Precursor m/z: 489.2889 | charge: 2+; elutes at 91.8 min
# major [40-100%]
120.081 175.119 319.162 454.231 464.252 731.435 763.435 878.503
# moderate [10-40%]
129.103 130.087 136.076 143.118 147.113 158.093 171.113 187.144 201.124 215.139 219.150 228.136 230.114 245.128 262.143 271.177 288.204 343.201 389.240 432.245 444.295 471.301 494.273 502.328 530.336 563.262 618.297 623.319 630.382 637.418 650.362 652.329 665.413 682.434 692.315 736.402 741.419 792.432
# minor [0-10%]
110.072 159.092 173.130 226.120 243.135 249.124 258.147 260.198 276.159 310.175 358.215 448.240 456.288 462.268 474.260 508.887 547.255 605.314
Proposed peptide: VFTQLLEK - confident, 99%
PTMs: none; Theoretical neutral mass: 976.5593 Da; Precursor error: +4.0 ppm; Intensity explained: 29%; Precursor neutral mass: 976.563 Da; Residues whose order the peaks leave open: none
Interpreted peaks: 731.44 y6, 878.50 y7, 120.08 imm(F), 343.20 internal-TQL, 147.11 y1, 129.10 y1-18, 219.15 a2, 389.24 y3, 130.09 y1-17, 630.38 y5, 502.33 y4, 258.15 y2-18, 456.29 internal-TQLL, 276.16 y2

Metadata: The study's record names Homo sapiens and Toxoplasma gondii RH. The study tests whether the transcription factors AP2XII-1 and AP2XI-2 repress merozoite genes in Toxoplasma tachyzoites. Human fibroblasts were infected with an RH strain in which both factors carry auxin-inducible degrons. The cells were treated with indole-3-acetic acid for 24, 32 or 48 h or mock-treated, and whole-proteome changes were measured in three biological replicates per condition. Sample details: strain: RH AP2XII-1 mAID / AP2XI-2 mAID; material: infected human foreskin fibroblast cells; genotype: AP2XII-1 and AP2XI-2 conditional double knockdown (auxin-inducible degron); treatment: indole-3-acetic acid (AP2 depletion); time: 48 h; medium: DMEM with 10% fetal bovine serum. Digested with trypsin. Note that the instrument was Q Exactive HF.